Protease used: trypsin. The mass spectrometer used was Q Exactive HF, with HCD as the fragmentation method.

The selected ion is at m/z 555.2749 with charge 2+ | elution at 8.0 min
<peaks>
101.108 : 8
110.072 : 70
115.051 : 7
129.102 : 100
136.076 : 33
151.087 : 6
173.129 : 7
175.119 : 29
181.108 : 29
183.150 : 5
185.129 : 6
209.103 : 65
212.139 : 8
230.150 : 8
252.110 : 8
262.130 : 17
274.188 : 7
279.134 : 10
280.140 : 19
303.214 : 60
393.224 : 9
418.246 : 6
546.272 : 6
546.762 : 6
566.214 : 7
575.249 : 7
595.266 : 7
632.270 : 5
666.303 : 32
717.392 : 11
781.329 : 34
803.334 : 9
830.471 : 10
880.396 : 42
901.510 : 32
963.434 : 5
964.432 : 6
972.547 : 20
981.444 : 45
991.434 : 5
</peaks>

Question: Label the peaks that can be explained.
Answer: 101.108 is a1+, 136.076 is Imm-Y, 212.139 is b2-H2O+, 230.150 is b2+, 279.134 is y2+, 546.272 is parent-H2O++, 546.762 is parent-NH3++, 595.266 is y4+, 666.303 is y5+, 781.329 is y6+, 880.396 is y7+, 963.434 is y8-H2O+, 964.432 is y8-H2O+ M+1, 981.444 is y8+

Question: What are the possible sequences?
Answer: KTVDAC[Carbamidomethyl]RPY [near certain, 99%]

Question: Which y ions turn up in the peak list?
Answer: y2, y4, y5, y6, y7 and y8.